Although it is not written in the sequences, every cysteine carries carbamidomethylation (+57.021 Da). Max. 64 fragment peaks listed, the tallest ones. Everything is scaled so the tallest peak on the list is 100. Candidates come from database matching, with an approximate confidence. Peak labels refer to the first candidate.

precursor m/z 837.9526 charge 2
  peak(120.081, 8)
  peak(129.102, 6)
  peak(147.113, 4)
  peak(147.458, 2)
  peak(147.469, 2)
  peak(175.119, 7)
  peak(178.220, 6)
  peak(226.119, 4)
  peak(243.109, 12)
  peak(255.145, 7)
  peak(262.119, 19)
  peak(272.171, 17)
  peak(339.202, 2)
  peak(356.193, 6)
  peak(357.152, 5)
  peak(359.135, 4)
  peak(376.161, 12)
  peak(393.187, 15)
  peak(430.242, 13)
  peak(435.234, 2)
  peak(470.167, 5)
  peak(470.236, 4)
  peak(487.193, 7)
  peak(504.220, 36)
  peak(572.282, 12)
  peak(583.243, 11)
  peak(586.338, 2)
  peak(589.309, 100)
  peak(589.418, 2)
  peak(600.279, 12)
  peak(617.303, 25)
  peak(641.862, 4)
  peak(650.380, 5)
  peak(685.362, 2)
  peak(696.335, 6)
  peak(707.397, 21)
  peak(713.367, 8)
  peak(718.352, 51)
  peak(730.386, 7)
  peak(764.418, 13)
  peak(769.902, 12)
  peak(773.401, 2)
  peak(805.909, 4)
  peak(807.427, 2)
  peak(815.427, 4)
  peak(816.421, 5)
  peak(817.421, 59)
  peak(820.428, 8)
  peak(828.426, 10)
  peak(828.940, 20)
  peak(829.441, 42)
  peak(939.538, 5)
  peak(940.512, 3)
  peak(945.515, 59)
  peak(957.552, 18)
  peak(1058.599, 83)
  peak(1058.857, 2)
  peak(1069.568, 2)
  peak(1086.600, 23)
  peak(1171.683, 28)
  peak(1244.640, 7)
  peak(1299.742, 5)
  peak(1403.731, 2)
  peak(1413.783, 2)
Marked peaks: 175.119 y1 +R; 272.171 y2 +P; 435.234 y3 +Y; 589.309 y5 +PG; 718.352 y6 +E; 817.421 y7 +V; 945.515 y8 +K; 1058.599 y9 +L; 1171.683 y10 +I; 1299.742 y11 +Q; 650.380 y11^2; 1413.783 y12 +N; 707.397 y12^2; 764.418 y13^2 +N; 262.119 b2 +FN; 376.161 b3 +N; 504.220 b4 +Q; 617.303 b5 +I; 730.386 b6 +L; 957.552 b8 +KV; 1086.600 b9 +E; 1403.731 b12 +PGY; 255.145 y2-NH3; 572.282 y5-NH3; 641.862 y11-NH3^2; 359.135 b3-NH3; 487.193 b4-NH3; 600.279 b5-NH3; 713.367 b6-NH3; 939.538 b8-H2O; 1069.568 b9-NH3; 828.940 parent-H2O^2; 829.441 parent-NH3^2; 243.109 internal NQ; 356.193 internal NQI; 357.152 internal NNQ; 470.236 internal NNQI; 120.081 Imm-F
Top hit: FNNQILKVEPGYPR, probability 99%
Mods: none | Elemental formula: C77H119N21O21 | Precursor error: +1.0 ppm | Intensity explained: 84% | Residues the ladder does not order: P10-G11

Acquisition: Conditions of this sample: run type: standard; material: synthetic tryptic peptide pool. Acquisition: HCD on Orbitrap Fusion ETD. These are synthetic peptides, not a digest.